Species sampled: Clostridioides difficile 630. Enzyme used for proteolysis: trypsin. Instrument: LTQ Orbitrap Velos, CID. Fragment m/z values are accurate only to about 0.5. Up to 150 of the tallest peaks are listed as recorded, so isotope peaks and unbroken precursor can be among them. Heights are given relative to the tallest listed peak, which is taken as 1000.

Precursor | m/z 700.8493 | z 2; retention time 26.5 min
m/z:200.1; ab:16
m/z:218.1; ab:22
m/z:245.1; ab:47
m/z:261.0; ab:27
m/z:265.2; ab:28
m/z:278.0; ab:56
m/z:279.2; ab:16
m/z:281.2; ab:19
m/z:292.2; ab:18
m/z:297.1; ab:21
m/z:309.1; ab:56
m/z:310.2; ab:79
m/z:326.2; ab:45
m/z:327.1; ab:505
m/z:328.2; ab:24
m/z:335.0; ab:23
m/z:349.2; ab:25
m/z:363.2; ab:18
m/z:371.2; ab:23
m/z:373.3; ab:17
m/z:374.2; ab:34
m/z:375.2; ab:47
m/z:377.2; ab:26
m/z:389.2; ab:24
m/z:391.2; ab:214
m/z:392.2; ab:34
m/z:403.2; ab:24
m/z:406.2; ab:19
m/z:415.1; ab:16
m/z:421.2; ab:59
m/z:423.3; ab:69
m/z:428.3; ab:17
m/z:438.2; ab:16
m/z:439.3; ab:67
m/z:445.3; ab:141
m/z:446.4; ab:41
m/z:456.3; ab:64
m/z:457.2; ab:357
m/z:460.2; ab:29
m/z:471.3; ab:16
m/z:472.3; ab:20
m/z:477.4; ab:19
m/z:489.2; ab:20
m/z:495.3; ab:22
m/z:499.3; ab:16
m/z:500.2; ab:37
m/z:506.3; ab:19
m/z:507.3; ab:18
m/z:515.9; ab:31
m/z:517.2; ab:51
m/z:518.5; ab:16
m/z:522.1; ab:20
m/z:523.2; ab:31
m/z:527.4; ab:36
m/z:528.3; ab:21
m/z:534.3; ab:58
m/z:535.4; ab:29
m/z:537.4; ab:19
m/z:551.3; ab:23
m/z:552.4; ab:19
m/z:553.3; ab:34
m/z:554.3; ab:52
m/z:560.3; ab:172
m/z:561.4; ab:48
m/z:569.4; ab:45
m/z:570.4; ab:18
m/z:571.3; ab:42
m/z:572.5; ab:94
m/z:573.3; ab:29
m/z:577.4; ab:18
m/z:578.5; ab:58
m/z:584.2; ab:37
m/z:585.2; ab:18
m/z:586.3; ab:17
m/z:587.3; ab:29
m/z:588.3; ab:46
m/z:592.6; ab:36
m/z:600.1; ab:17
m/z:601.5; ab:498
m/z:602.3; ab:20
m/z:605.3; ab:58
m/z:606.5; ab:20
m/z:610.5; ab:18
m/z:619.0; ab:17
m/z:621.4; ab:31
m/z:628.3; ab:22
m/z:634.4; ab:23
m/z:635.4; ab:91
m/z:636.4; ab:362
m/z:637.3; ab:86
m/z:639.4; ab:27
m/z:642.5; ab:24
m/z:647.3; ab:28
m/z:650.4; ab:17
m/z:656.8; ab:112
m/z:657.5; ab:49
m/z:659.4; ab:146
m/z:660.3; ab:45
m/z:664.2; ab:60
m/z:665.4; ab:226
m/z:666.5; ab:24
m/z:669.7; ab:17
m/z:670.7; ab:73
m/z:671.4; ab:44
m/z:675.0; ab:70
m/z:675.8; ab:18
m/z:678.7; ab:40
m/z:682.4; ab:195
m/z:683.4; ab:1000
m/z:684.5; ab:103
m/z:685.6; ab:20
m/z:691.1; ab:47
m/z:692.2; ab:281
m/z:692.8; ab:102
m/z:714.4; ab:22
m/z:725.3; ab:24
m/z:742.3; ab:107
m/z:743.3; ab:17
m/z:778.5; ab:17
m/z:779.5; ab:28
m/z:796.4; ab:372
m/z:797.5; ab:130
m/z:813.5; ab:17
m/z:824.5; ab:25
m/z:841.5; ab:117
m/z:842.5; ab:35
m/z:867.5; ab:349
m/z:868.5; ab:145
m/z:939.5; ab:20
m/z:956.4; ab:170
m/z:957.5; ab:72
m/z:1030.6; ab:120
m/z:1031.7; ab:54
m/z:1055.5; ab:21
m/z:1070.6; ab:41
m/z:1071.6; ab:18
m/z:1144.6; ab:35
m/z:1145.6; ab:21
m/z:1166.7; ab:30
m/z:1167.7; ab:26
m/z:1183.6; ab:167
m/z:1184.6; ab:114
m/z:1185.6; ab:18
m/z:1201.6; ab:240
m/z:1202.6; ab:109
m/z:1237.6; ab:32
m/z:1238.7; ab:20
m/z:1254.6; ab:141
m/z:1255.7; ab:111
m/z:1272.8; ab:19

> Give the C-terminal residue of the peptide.
It is lysine (K).

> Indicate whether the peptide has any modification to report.
No, none.

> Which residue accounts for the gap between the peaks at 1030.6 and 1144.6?
The gap amounts to 114.0; the matching residue is asparagine (N) at residue mass 114.0.

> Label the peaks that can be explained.
218.1 y2 +AK, 445.3 y4 +NI, 560.3 y5 +D, 659.4 y6 +V, 796.4 y7 +H, 867.5 y8 +A, 1030.6 y9 +Y, 1144.6 y10 +N, 1201.6 y11 +G, 601.5 y11++, 665.4 y12++ +Q, 371.2 b4, 534.3 b5 +Y, 605.3 b6 +A, 742.3 b7 +H, 841.5 b8 +V, 956.4 b9 +D, 1070.6 b10 +N, 1183.6 b11 +I, 1254.6 b12 +A, 517.2 b5-NH3, 587.3 b6-H2O, 588.3 b6-NH3, 725.3 b7-NH3, 824.5 b8-NH3, 1237.6 b12-NH3, 692.2 precursor-H2O++, 692.8 precursor-NH3++, 446.4 y4 isotope, 561.4 y5 isotope, 606.5 b6 isotope, 660.3 y6 isotope, 743.3 b7 isotope, 797.5 y7 isotope, 842.5 b8 isotope, 868.5 y8 isotope, 957.5 b9 isotope, 1031.7 y9 isotope, 1071.6 b10 isotope, 1145.6 y10 isotope, 1202.6 y11 isotope, 1238.7 b12-NH3 isotope, 1255.7 b12 isotope

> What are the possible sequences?
AQGNYAHVDNIAK [0.99]

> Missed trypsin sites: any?
The peptide contains none.

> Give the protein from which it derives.
Coenzyme F420:L-glutamate ligase-like domain-containing protein (CD630_19530, Q187R2), residues 58 to 70.

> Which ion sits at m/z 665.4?
The identity of the m/z 665.4 peak is y12++: the last 12 residues (QGNYAHVDNIAK), charge 2+.